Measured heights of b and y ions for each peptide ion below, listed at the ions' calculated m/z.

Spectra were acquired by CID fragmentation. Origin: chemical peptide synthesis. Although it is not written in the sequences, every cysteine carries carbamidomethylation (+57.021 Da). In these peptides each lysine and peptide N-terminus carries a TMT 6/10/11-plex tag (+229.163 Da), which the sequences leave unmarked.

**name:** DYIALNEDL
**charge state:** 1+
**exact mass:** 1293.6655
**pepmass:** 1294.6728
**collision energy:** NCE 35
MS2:
1163.578/100 b8
692.382/71 b4
621.345/51 b3
805.466/51 b5
1048.551/47 b7
919.509/36 b6
508.260/30 b2
603.298/2 y5
950.483/2 y8
674.336/1 y6
787.420/1 y7
END

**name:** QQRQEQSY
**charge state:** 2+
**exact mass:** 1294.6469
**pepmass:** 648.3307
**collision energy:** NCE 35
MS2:
557.794/100 b7^2
450.248/77 b5^2
514.278/77 b6^2
385.727/26 b4^2
486.287/26 b2
899.490/22 b5
358.229/18 b1
526.214/16 y4
938.433/16 y7
642.388/13 b3
810.374/12 y6
269.113/10 y2
770.447/10 b4
469.720/7 y7^2
1027.548/7 b6
1114.580/2 b7
END

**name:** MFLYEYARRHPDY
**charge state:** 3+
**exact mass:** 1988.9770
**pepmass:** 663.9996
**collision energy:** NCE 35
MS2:
603.786/100 y9^2
539.265/9 y8^2
913.469/6 b5
730.390/5 b9^2
457.733/3 y7^2
621.363/3 b3
652.339/3 b8^2
914.459/3 y7
394.161/2 y3
784.427/2 b4
798.919/2 b10^2
815.394/2 y12^2
508.279/1 b2
531.220/1 y4
687.321/1 y5
END

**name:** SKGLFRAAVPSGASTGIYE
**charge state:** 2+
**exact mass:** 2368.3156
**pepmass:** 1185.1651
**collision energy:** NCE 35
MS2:
973.565/100 b16^2
1388.878/97 b9
1030.107/87 b17^2
1111.639/67 b18^2
981.452/37 y10
851.014/18 b13^2
945.054/16 b15^2
1289.809/16 b8
894.530/13 b14^2
815.496/10 b12^2
694.943/9 b9^2
1147.735/8 b6
1695.870/7 y17
674.460/6 b2
991.634/6 b5
1525.765/6 y15
844.566/5 b4
1080.521/5 y11
1378.696/5 y14
786.985/4 b11^2
1027.068/4 y18^2
1218.772/4 b7
1701.021/4 b13
731.482/3 b3
743.469/2 b10^2
1572.963/2 b11
1629.984/2 b12
1638.849/2 y16
1788.053/2 b14
582.277/1 y5
669.309/1 y6
819.928/1 y16^2
1485.931/1 b10
1946.122/1 b16
END

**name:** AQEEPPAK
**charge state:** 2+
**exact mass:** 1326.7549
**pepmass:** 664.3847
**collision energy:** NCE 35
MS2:
641.418/100 y4
687.351/57 b4
558.308/26 b3
544.366/25 y3
376.276/14 y1
429.266/13 b2
899.504/8 y6
301.207/7 b1
770.461/7 y5
952.494/7 b7
1027.562/7 y7
447.313/5 y2
784.404/4 b5
881.457/3 b6
321.213/2 y4^2
END

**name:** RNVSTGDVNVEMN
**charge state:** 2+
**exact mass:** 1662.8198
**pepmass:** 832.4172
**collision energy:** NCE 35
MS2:
700.870/100 b11^2
766.390/66 b12^2
959.511/40 b7
586.815/30 b9^2
480.259/26 b7^2
636.349/20 b10^2
686.415/7 b4
1058.579/7 b8
787.462/6 b5
1271.691/5 b10
1400.733/5 b11
705.324/4 y6
1172.622/4 b9
599.383/3 b3
386.271/2 b1
500.314/2 b2
393.144/1 y3
529.793/1 b8^2
844.484/1 b6
END

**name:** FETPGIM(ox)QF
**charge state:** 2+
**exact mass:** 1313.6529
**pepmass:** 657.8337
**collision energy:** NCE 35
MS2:
607.329/100 b3
708.339/84 y6
874.487/73 b6
1021.523/46 b7
441.180/41 y3
294.145/14 y2
506.281/14 b2
809.386/13 y7
377.239/3 b1
761.403/3 b5
554.264/2 y4
611.286/2 y5
938.429/1 y8
END

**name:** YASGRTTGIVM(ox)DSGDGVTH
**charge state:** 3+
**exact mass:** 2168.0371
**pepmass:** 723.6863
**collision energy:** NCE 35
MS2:
878.922/100 b15^2
956.967/82 b17^2
1007.491/77 b18^2
749.382/63 b12^2
907.433/39 b16^2
672.295/34 y7
966.521/29 b7
413.214/17 y4
618.351/17 b10^2
703.317/14 y14^2
691.869/13 b11^2
257.124/11 y2
568.817/9 b9^2
792.898/8 b13^2
821.409/8 b14^2
934.357/6 y9
888.913/4 y18^2
356.193/3 y3
393.234/3 b1
464.271/3 b2
551.303/3 b3
608.324/3 b4
787.322/3 y8
512.275/2 b8^2
528.241/2 y5
585.263/2 y6
602.269/2 y12^2
652.793/2 y13^2
865.473/2 b6
1033.426/2 y10
1136.626/2 b9
382.716/1 b5^2
517.216/1 y10^2
573.758/1 y11^2
764.425/1 b5
853.394/1 y17^2
END